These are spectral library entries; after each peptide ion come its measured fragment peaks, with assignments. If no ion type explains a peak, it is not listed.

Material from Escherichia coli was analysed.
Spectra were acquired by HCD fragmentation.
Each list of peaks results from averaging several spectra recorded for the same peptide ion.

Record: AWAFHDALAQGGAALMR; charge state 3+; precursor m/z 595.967
158.094	13	y1-17
159.092	25	imm. W
175.120	65	y1
258.121	15	b2
306.161	11	y2
419.247	15	y3
490.288	22	y4
613.301	16	b5
618.345	19	y6
675.364	100	y7
720.372	13	y14-18^2
728.321	14	b6
786.400	21	y8-17
787.394	11	y8-17 iso1
799.346	26	b7
800.360	13	b7 iso1
803.427	25	y8
874.462	15	y9
983.480	11	b9
Chance of being right: 0.99

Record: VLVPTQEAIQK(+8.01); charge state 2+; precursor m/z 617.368
101.071	12	imm. Q
102.055	3	imm. E
137.116	20	y1-18
155.126	9	y1
157.133	3	internal AI-28
169.133	4	internal VP-28
171.112	13	internal PT-28
173.092	2	internal EA-28
181.097	6	internal PT-18
185.127	5	internal AI
185.164	100	a2
197.128	3	internal VP
199.107	8	internal PT
201.086	4	internal EA
212.102	2	internal TQ-18
213.159	84	b2
230.113	8	internal TQ
240.097	3	internal QE-18
242.149	5	internal IQ
258.108	7	internal QE
265.174	8	y2-18
266.158	14	y2-17
283.185	9	y2
309.155	12	internal PTQ-18
311.134	3	internal QEA-18
313.186	2	internal AIQ
314.170	2	internal EAI
327.165	13	internal PTQ
329.144	12	internal QEA
359.155	4	internal TQE
396.268	7	y3
430.192	8	internal TQEA
456.207	18	internal PTQE
461.757	5	y8^2
467.305	11	y4
527.245	34	internal PTQEA
579.321	2	y5-17
596.348	7	y5
640.328	9	internal PTQEAI
706.393	2	y6-18
707.380	5	y6-17
724.406	7	y6
825.453	13	y7
905.484	2	y8-17
922.506	18	y8
1021.570	2	y9
Chance of being right: 0.99